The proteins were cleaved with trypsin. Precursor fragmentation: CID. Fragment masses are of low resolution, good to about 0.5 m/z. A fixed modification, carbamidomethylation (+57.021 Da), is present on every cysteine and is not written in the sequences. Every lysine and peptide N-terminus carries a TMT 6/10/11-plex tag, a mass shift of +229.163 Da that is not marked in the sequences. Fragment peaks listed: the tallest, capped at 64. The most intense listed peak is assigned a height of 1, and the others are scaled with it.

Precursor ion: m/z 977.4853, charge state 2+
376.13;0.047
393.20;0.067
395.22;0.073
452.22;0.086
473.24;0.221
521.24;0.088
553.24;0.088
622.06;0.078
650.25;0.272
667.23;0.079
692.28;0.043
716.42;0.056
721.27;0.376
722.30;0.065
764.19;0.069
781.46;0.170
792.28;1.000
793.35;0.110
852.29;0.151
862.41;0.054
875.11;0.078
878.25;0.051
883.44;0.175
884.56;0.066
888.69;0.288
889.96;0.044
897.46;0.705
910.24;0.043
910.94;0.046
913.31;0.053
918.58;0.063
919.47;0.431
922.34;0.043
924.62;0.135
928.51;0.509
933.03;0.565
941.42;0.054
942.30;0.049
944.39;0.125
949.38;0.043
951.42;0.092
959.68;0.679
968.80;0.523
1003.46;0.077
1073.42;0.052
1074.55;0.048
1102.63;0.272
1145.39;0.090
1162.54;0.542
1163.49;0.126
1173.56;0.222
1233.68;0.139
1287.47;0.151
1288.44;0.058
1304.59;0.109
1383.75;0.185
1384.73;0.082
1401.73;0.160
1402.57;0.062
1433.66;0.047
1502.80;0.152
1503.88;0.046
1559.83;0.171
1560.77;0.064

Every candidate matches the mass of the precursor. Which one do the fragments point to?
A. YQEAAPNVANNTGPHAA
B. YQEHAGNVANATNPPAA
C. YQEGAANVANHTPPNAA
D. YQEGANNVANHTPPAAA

Candidate A.

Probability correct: 99%
Annotation: 393.20 b1 | 395.22 y4 | 452.22 y5 | 521.24 b2 | 553.24 y6 | 650.25 b3 | 667.23 y7 | 721.27 b4 | 722.30 b4 M+1 | 781.46 y8 or y16++ | 792.28 b5 | 793.35 b5 M+1 | 852.29 y9 | 897.46 b15++ | 933.03 b16++ | 951.42 y10 | 968.80 prec-H2O++ | 1003.46 b7 | 1102.63 b8 | 1162.54 y12 | 1163.49 y12 M+1 | 1173.56 b9 | 1233.68 y13 | 1287.47 b10 or y14-NH3 | 1304.59 y14 | 1383.75 b11-H2O | 1401.73 b11 | 1402.57 b11 M+1 | 1433.66 y15 | 1502.80 b12 | 1503.88 b12 M+1 | 1559.83 b13 | 1560.77 b13 M+1